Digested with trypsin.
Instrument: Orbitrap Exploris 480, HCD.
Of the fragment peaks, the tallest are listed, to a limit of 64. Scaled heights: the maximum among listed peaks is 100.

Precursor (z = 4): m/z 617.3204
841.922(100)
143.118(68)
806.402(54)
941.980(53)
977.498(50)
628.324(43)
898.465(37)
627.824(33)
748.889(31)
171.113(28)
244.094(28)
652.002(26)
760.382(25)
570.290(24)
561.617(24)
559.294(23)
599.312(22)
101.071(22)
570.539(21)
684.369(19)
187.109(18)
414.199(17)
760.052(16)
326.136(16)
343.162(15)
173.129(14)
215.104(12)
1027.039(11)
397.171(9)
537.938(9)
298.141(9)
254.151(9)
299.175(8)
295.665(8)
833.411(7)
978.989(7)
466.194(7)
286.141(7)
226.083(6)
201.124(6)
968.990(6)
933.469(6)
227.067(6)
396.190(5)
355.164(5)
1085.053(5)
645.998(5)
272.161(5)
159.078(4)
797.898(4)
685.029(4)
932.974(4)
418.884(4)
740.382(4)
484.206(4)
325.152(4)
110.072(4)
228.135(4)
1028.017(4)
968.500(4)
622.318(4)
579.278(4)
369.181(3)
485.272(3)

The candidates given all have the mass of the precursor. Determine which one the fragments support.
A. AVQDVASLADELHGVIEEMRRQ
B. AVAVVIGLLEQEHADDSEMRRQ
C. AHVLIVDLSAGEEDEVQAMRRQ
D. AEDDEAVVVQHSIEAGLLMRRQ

A, that is, AVQDVASLADELHGVIEEMRRQ. Ion types: b and y; matched: 21 for A, 3 for B, 1 for C and 1 for D.

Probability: 0.99
Ion assignments: y4 2+ 295.665, y9 2+ 559.294, y10 2+ 627.824, y10 3+ 418.884, y11 2+ 684.369, y12 2+ 748.889, y13 2+ 806.402, y13 3+ 537.938, y14 2+ 841.922, y14 3+ 561.617, y15 2+ 898.465, y15 3+ 599.312, y16 2+ 941.980, y16 3+ 628.324, y17 2+ 977.498, y17 3+ 652.002, y18 2+ 1027.039, y18 3+ 685.029, b2 171.113, b3 299.175, b4 414.199, y12-NH3 2+ 740.382, y14-NH3 2+ 833.411, y16-H2O 2+ 932.974, y16-NH3 2+ 933.469, y17-H2O 2+ 968.500, y17-NH3 2+ 968.990, b4-H2O 396.190, b4-NH3 397.171, a2 143.118, int(AS) 159.078, int(SL-CO) 173.129, int(DV-CO) 187.109, int(SL) 201.124, int(DV) 215.104, int(VQ) 228.135, int(QD) 244.094, int(ASL-H2O) 254.151, int(ASL) 272.161, int(DVA) 286.141, int(VQD) 343.162, Imm-Q 101.071, Imm-H 110.072